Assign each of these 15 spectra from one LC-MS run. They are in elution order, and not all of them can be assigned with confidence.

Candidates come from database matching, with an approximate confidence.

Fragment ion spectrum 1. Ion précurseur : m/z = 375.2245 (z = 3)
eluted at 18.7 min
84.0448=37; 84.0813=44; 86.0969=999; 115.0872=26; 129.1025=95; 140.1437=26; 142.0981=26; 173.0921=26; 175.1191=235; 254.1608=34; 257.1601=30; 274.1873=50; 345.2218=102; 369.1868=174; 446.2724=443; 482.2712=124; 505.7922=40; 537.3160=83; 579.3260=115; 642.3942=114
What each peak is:
175.12  y1 +R
274.19  y2 +V
345.22  y3 +A
446.27  y4 +T
642.39  y6 +PV
505.79  y9++ +PRD
482.27  b4
579.33  b5 +P
257.16  y2-NH3
173.09  internal TA
254.16  internal PR
369.19  internal PRD
86.10  imm. L/I
Rank 1: IPRDPVTAVR
Estimated confidence: 99%
Modified residues: none; Theoretical neutral mass: 1122.6509 Da; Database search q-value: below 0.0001; Order not fixed by the main ion series: P2-D4

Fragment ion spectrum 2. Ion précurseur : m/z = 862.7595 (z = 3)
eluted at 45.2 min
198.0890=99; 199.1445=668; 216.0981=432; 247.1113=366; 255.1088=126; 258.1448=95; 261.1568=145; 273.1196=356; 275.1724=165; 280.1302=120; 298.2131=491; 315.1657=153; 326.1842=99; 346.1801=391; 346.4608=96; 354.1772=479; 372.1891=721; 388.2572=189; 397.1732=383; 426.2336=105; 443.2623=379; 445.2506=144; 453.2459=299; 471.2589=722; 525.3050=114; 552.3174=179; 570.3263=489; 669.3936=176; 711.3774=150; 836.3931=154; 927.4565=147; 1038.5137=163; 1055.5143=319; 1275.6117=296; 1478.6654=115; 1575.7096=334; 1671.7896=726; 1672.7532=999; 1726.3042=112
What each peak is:
275.17  y2 +QK
388.26  y3 +L
711.38  y6 +GHE
927.46  y8 +SE
1055.51  y10 +GA
1275.61  y12 +GY
836.39  y16++
372.19  b4
471.26  b5 +V
570.33  b6 +V
669.39  b7 +V
258.14  y2-NH3
354.18  b4-H2O
453.25  b5-H2O
552.32  b6-H2O
443.26  a5
198.09  internal SQ-H2O
199.14  internal VV
216.10  internal SQ
247.11  internal VM(+15.99)
255.11  internal GSQ-H2O
273.12  internal GSQ
298.21  internal VVV
315.17  internal SQV
346.18  internal VVM(+15.99)
397.17  internal PPSD
445.25  internal VVVM(+15.99)
Rank 1: VGSQVVVVM(+15.99)PPSDGYGASEGHELQK
Estimated confidence: 90%
Modified residues: oxidation on M9; Theoretical neutral mass: 2585.2432 Da; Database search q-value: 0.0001; Order not fixed by the main ion series: V1-Q4, V8-M9, P10-D13, G14-Y15, G16-A17, S18-E19, G20-E22, Q24-K25

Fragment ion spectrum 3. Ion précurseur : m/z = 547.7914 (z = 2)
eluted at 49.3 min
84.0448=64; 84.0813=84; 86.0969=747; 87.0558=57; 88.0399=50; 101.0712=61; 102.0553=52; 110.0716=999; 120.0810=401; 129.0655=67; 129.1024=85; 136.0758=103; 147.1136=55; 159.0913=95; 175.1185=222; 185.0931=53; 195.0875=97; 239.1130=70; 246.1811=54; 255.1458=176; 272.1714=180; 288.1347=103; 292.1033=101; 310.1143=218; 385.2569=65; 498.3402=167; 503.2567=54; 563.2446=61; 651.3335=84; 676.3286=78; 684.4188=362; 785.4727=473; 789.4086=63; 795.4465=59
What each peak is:
175.12  y1 +R
272.17  y2 +P
385.26  y3 +L
498.34  y4 +L
684.42  y5 +W
785.47  y6 +T
310.11  b3 +DGH
255.15  y2-NH3
292.10  b3-H2O
88.04  a1
195.09  internal GH
239.11  internal HT
288.13  internal TW
86.10  imm. L/I
110.07  imm. H
159.09  imm. W
Rank 1: DGHTWLLPR
Estimated confidence: 99%
Modified residues: none; Theoretical neutral mass: 1093.5669 Da; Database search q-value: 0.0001; Order not fixed by the main ion series: D1-H3

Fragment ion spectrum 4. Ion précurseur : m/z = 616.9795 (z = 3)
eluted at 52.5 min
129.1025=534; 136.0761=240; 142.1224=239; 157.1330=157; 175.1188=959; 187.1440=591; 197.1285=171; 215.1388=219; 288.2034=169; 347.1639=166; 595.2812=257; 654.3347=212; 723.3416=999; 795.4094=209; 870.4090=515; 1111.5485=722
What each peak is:
175.12  y1 +R
595.28  y4 +EYQ
723.34  y6 +GA
870.41  y7 +F
1111.55  y10 +GLA
215.14  b2 +LT
197.13  b2-H2O
187.14  a2
136.08  imm. Y
Rank 1: LTTADHVGLAFGAEYQR
Estimated confidence: 90%
Modified residues: none; Theoretical neutral mass: 1847.9166 Da; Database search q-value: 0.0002; Order not fixed by the main ion series: L1-T2, T3-V7, G8-A10, G12-A13, E14-Q16

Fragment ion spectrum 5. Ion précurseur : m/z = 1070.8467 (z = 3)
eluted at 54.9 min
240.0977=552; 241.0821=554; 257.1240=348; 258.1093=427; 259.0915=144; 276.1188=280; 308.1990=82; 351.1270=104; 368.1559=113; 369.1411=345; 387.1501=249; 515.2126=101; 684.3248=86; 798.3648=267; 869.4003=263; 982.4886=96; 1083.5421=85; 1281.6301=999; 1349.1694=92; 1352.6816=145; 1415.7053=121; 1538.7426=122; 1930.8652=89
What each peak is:
684.32  y5
798.36  y6 +N
869.40  y7 +A
982.49  y8 +L
1083.54  y9 +T
1281.63  y11 +PT
1352.68  y12 +A
1538.74  y14 +GE
259.09  b2 +(+42.01)-SE
387.15  b3 +Q
515.21  b4 +Q
241.08  b2-H2O
369.14  b3-H2O
240.10  internal EQ-H2O
257.12  internal QQ
258.11  internal EQ
308.20  internal PPL
Rank 1: (+42.01)-SEQQPPLATHSPQASAGEAPTTLANGEWHR
Estimated confidence: 90%
Modified residues: acetylation on the N-terminus; Theoretical neutral mass: 3209.5126 Da; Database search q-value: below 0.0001; Order not fixed by the main ion series: S1-E2, P5-A16, G17-E18, P20-T21, G26-R30

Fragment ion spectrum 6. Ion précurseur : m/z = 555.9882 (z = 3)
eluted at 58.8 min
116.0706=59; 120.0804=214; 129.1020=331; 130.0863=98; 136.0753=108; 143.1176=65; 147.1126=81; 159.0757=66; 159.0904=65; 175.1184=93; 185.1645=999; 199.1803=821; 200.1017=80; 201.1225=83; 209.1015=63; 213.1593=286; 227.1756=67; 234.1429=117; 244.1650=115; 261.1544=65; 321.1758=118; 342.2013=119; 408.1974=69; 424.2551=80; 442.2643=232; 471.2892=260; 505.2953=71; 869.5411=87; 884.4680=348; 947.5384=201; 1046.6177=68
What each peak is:
147.11  y1 +K
234.14  y2 +S
321.18  y3 +S
505.30  y5 +LA
947.54  y9
213.16  b2 +LV
129.10  y1-H2O
130.09  y1-NH3
185.16  a2
200.10  internal AAG
342.20  internal IID
Rank 1: LVAAGAHVTIIDLASSK
Estimated confidence: 90%
Modified residues: none; Theoretical neutral mass: 1664.9461 Da; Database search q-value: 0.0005; Protein match: SDR family NAD(P)-dependent oxidoreductase (NMQ05_16210, A0ACD4B5D3); Order not fixed by the main ion series: L1-V2, A3-V8, T9-D12, L13-A14

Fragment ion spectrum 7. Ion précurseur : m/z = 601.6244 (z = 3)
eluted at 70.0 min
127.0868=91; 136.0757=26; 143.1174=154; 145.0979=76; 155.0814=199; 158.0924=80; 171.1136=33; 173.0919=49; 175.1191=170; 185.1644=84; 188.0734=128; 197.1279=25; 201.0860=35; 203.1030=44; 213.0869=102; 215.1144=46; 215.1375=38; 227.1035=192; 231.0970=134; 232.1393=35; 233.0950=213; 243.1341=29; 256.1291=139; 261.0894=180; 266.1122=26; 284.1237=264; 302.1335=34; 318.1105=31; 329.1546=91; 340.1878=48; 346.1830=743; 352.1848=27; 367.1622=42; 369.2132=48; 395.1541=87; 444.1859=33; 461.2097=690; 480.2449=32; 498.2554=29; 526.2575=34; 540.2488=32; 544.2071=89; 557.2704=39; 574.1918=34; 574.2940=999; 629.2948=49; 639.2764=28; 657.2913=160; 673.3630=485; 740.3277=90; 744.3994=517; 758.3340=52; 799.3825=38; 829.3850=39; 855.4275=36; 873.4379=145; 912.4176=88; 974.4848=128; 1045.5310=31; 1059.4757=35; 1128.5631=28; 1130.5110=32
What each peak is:
175.12  y1 +R
232.14  y2 +G
346.18  y3 +N
461.21  y4 +D
574.29  y5 +L
673.36  y6 +V
744.40  y7 +A
873.44  y8 +E
974.48  y9 +T
1045.53  y10 +A
261.09  b2 +ME
318.11  b3 +G
544.21  b5 +PE
657.29  b6 +I
758.33  b7 +T
829.39  b8 +A
1059.48  b10 +TE
1130.51  b11 +A
158.09  y1-NH3
215.11  y2-NH3
329.15  y3-NH3
444.19  y4-NH3
557.27  y5-NH3
855.43  y8-H2O
1128.56  y11-H2O
639.28  b6-H2O
740.33  b7-H2O
912.42  b9-H2O
233.10  a2
629.29  a6
127.09  internal GP-CO
143.12  internal AV-CO
145.10  internal TA-CO
155.08  internal GP
171.11  internal AV
173.09  internal TA
197.13  internal IT-H2O
201.09  internal EA
203.10  internal TE-CO
213.09  internal TE-H2O
215.14  internal IT
227.10  internal PE
231.10  internal TE
243.13  internal EI
266.11  internal EGP-H2O
284.12  internal EGP
302.13  internal ATE
340.19  internal PEI
Rank 1: MEGPEITATEAVLDNGR
Estimated confidence: 99%
Modified residues: none; Theoretical neutral mass: 1801.8516 Da; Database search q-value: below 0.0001; Protein match: Polyribonucleotide nucleotidyltransferase (pnp, A0AAJ5SH08); Order not fixed by the main ion series: M1-E2, P4-E5

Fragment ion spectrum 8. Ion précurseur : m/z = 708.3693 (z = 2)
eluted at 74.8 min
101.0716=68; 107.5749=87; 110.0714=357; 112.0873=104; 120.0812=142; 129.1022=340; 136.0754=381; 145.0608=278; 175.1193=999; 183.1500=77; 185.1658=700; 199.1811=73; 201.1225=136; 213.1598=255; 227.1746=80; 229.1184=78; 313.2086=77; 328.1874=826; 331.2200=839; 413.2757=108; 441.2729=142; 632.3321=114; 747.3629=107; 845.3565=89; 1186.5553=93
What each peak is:
175.12  y1 +R
331.22  y2 +R
632.33  y4 +WD
747.36  y5 +D
213.16  b2 +IV
328.19  b3 +D
441.27  b4 +L
313.21  y2-H2O
845.36  y6-NH3
1186.56  y9-NH3
185.17  a2
413.28  a4
199.18  internal LL-CO
201.12  internal DL-CO
227.17  internal LL
229.12  internal DL
112.09  imm. R-NH3
Rank 1: IVDLLDDWDRR
Estimated confidence: 99%
Modified residues: none; Theoretical neutral mass: 1414.7205 Da; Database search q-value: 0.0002; Order not fixed by the main ion series: I1-V2, L5-D6, W8-D9

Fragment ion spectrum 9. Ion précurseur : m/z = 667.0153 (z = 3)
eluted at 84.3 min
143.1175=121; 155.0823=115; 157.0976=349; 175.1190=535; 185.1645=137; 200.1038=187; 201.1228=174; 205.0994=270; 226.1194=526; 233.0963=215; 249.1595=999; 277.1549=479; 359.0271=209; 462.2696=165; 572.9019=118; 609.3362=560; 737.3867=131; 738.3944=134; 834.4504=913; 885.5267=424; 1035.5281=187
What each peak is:
175.12  y1 +R
462.27  y4 +TVS
609.34  y5 +F
737.39  y6 +Q
834.45  y7 +P
1035.53  y9 +SN
277.15  b2 +YL
249.16  a2
201.12  internal TV
205.10  internal MT-CO
226.12  internal PQ
233.10  internal MT
Rank 1: YLMTVIATASNPQFTVSR
Estimated confidence: 90%
Modified residues: none; Theoretical neutral mass: 1998.0244 Da; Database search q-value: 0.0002; Order not fixed by the main ion series: Y1-L2, M3-A9, S10-N11, T15-S17

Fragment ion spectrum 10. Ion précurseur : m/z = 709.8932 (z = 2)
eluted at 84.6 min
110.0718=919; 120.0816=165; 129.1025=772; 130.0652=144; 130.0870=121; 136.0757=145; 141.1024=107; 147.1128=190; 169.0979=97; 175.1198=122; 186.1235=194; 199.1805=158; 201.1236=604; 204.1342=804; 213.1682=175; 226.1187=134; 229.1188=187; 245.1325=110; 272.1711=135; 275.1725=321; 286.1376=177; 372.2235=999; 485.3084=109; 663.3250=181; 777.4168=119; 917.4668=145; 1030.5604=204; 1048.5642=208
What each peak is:
147.11  y1 +K
204.13  y2 +G
275.17  y3 +A
372.22  y4 +P
485.31  y5 +L
663.33  b6
129.10  y1-H2O
130.09  y1-NH3
186.12  y2-H2O
141.10  internal PA-CO
169.10  internal PA
226.12  internal PAG
110.07  imm. H
120.08  imm. F
Rank 1: (-17.03)-QFGPLHLGTLPAGK
Estimated confidence: 90%
Modified residues: cyclisation to pyroglutamate on the N-terminus; Theoretical neutral mass: 1417.7718 Da; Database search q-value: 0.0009; Order not fixed by the main ion series: Q1-H6, L7-T9

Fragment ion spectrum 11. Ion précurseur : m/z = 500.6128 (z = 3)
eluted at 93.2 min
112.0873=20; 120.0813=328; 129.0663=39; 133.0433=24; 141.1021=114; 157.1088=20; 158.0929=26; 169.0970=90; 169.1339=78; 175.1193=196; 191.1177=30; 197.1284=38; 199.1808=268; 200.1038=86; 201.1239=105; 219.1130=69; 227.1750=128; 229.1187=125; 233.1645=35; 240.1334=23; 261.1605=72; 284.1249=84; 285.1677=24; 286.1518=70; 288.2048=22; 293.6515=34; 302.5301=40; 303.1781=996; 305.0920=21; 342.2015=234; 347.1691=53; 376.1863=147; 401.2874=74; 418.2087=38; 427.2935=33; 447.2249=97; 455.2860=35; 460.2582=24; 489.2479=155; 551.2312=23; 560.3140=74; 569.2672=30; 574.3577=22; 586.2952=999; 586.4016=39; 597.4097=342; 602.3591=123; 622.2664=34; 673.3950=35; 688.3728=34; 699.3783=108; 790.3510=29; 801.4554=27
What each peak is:
175.12  y1 +R
303.18  y2 +Q
418.21  y3 +D
489.25  y4 +A
586.30  y5 +P
293.65  y5++
699.38  y6 +L
227.18  b2 +LL
342.20  b3 +D
455.29  b4 +L
602.36  b5 +F
673.40  b6 +A
801.46  b7 +Q
157.11  y1-H2O
158.09  y1-NH3
285.17  y2-H2O
286.15  y2-NH3
569.27  y5-NH3
199.18  a2
427.29  a4
574.36  a5
141.10  internal PA-CO
169.10  internal PA
191.12  internal FA-CO
200.10  internal AQ
201.12  internal LD-CO
219.11  internal FA
229.12  internal LD
233.16  internal LF-CO
261.16  internal LF
284.12  internal PAD
347.17  internal FAQ
376.19  internal DLF
447.22  internal DLFA
460.26  internal LFAQ
112.09  imm. R-NH3
120.08  imm. F
Rank 1: LLDLFAQLPADQR
Estimated confidence: 99%
Modified residues: none; Theoretical neutral mass: 1498.8144 Da; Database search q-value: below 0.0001; Order not fixed by the main ion series: none

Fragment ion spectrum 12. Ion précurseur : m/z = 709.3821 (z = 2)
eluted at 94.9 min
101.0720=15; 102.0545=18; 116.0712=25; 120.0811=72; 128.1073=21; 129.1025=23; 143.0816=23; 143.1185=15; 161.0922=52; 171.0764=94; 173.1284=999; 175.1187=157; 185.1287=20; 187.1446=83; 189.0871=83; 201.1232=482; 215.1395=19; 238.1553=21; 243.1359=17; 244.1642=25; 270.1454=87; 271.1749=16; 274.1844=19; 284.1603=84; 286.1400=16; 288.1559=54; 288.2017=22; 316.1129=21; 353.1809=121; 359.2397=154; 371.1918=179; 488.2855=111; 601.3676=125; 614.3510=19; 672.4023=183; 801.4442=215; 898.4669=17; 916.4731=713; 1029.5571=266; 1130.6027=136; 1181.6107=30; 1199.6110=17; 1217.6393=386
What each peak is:
175.12  y1 +R
288.20  y2 +L
359.24  y3 +A
488.29  y4 +E
601.37  y5 +L
672.40  y6 +A
801.44  y7 +E
916.47  y8 +D
1029.56  y9 +I
1130.60  y10 +T
1217.64  y11 +S
201.12  b2 +SL
288.16  b3 +S
271.17  y2-NH3
898.47  y8-H2O
270.15  b3-H2O
371.19  b4-H2O
173.13  a2
161.09  internal ST-CO
171.08  internal ST-H2O
185.13  internal AL
187.14  internal TI-CO
189.09  internal ST
215.14  internal TI
243.14  internal LE
316.11  internal DEA
102.05  imm. E
Rank 1: SLSTIDEALEALR
Estimated confidence: 99%
Modified residues: none; Theoretical neutral mass: 1416.7460 Da; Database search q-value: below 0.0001; Order not fixed by the main ion series: S1-L2

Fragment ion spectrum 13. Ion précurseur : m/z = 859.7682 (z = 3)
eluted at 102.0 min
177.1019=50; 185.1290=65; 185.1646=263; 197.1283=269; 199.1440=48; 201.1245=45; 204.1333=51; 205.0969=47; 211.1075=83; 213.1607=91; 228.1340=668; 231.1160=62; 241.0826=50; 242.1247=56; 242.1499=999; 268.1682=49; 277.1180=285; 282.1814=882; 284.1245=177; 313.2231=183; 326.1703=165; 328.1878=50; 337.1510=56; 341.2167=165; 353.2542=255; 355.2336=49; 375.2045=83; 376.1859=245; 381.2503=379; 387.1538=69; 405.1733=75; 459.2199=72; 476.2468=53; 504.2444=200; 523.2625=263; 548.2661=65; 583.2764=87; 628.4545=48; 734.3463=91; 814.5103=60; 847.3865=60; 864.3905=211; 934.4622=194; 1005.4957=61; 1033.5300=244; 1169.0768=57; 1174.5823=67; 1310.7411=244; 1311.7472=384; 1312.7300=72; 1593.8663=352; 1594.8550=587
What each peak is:
523.26  y4
864.39  y14++
242.15  b3 +GAL
341.22  b4 +V
313.22  a4
Rank 1: GALVLDAPIAEVLDRYNEDYNAR
Estimated confidence: 60%
Also possible: something else [40%]
Likely interfering peptide: VQFEVPAIVPADPDANVADLLVKR, charge 3, m/z 859.48; its peaks: b2 228.13, b3 375.20, b4 504.24, y5 628.45, y7 814.51, y12 1310.74, y15 1593.87

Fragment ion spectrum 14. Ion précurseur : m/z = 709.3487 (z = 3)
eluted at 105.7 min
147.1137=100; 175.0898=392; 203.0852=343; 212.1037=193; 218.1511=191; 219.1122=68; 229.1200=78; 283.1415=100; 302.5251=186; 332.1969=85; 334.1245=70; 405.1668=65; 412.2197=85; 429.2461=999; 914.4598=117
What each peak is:
147.11  y1 +K
218.15  y2 +A
332.20  y3 +N
429.25  y4 +P
914.46  y8
203.09  b2 +AM
334.12  b3 +M
405.17  b4 +A
412.22  y4-NH3
175.09  a2
212.10  internal PN
219.11  internal AF
229.12  internal VE
283.14  internal PNA
Rank 1: AMMAFLVDAYVEEQVPNAK
Estimated confidence: 90%
Modified residues: none; Theoretical neutral mass: 2125.0224 Da; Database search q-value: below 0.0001; Order not fixed by the main ion series: A1-M2, F5-V11, E12-V15

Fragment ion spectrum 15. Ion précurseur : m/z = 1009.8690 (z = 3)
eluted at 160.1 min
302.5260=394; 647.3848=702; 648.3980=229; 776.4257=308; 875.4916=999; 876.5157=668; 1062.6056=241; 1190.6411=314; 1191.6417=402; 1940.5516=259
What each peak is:
647.38  y5
776.43  y6 +E
875.49  y7 +V
1190.64  y10 +ESV
1191.64  y10 13C
Rank 1: GGPVGLSTLAVAVGEEAETVESVVEPYLVR
Estimated confidence: 60%
Also possible: something else [40%]

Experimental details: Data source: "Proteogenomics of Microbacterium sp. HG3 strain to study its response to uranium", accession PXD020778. The sample is from Microbacterium sp. Conditions of this sample: strain: HG3. enzyme=trypsin. The mass spectrometer used for acquisition was Q Exactive HF.